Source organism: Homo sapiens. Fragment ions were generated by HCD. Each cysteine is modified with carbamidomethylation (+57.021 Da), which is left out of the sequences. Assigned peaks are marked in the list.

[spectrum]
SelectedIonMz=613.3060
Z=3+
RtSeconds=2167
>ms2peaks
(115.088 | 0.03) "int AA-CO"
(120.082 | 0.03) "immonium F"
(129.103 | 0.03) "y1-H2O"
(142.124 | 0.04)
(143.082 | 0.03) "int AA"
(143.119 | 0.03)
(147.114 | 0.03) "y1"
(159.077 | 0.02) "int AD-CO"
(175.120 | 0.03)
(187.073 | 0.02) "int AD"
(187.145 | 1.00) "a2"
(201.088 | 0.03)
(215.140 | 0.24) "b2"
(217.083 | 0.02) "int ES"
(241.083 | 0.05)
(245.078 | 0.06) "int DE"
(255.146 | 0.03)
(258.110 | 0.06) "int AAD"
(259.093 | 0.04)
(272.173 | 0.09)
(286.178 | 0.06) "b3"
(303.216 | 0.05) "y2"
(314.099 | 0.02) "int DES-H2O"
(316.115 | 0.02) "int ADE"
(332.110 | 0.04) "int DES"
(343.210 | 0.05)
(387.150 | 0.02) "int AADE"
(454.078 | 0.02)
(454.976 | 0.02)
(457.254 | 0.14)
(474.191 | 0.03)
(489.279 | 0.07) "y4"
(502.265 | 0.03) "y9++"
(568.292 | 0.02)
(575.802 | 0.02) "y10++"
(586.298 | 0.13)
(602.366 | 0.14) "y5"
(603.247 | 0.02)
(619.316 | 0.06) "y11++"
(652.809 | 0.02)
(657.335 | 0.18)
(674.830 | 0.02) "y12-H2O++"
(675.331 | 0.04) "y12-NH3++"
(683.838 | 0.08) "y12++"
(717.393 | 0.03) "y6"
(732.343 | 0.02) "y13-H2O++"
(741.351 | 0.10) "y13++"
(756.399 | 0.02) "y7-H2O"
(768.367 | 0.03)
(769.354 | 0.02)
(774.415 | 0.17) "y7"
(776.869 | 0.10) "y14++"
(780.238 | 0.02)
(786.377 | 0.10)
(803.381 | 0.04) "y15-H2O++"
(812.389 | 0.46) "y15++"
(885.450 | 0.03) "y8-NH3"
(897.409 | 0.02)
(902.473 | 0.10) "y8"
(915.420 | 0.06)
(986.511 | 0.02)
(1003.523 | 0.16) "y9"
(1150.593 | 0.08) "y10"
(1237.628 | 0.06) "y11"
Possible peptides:
1. TIAADESFTQGDLGERK | confident
Precursor error: +5.9 ppm
Intensity explained: 75%
Bonds covered: 14 of 16
Precursor neutral mass: 1836.896 Da
Residues the ladder does not order: T1-I2, G14-E15